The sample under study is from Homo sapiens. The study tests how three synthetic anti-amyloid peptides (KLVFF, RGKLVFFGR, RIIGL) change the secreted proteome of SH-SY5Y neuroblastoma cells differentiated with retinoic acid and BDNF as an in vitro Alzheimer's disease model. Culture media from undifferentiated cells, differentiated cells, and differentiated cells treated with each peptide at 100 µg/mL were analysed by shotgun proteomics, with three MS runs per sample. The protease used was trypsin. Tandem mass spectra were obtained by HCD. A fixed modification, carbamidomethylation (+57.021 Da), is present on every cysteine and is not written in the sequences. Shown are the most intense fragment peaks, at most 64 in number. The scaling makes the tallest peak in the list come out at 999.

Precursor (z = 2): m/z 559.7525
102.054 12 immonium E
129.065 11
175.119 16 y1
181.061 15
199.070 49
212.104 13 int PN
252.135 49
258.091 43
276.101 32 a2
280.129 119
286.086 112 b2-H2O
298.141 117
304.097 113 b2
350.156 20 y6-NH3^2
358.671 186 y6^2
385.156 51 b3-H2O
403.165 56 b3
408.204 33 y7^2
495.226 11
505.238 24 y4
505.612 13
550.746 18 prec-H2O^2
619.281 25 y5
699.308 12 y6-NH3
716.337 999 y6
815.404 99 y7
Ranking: {"E(me)CVPNSNER": 0.90}
Molecular formula: C43H71N15O18S | Mass error: +7.3 ppm | Backbone bonds with an ion: 5 of 8 | Taxon: Bos taurus | Order taken from the database: E1-C2, S6-E8